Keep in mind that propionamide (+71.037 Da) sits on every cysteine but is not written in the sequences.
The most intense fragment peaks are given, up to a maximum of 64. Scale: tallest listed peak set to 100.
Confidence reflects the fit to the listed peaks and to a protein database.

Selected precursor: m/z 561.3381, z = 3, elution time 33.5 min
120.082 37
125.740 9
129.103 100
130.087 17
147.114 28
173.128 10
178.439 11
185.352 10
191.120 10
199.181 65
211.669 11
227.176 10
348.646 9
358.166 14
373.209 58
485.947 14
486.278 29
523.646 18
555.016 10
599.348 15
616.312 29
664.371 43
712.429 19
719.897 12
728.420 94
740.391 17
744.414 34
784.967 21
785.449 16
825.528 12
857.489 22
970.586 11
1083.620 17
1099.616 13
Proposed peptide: LLKDLELLKGWPEK, confident
Mods: none
Formula: C80H132N18O21
Theoretical neutral mass: 1680.9814 Da
Cleavages seen: 10 of 13
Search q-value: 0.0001
From protein: Leucine--tRNA ligase (leuS, A0A1M6FH36)
Location: 252-265
Measured neutral mass: 1680.992 Da
Order taken from the database: D4-L5, G10-W11, P12-E13
Peak annotations:
m/z 147.114: y(1)
m/z 373.209: y(3)
m/z 616.312: y(5)
m/z 744.414: y(6)
m/z 857.489: y(7)
m/z 970.586: y(8)
m/z 1099.616: y(9)
m/z 664.371: y(11)++
m/z 728.420: y(12)++
m/z 485.947: y(12)+++
m/z 784.967: y(13)++
m/z 523.646: y(13)+++
m/z 227.176: b(2)
m/z 712.429: b(6)
m/z 825.528: b(7)
m/z 129.103: y(1)-H2O
m/z 130.087: y(1)-NH3
m/z 719.897: y(12)-NH3++
m/z 199.181: a(2)
m/z 358.166: internal-DLE

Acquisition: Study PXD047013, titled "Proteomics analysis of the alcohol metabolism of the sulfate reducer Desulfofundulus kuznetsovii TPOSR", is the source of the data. Taxon: Desulfofundulus sp. TPOSR. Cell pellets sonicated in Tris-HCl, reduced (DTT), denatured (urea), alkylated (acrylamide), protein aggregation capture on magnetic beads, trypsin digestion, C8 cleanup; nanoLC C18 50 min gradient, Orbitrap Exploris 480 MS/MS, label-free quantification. Conditions of this sample: strain: TPOSR (DSM 110707); genome: GCF_011393055.1; material: cells; treatment: lactate (20 mM) as electron donor; time: mid-exponential phase. Protease used: trypsin. Instrument and fragmentation method: Orbitrap Exploris 480, HCD.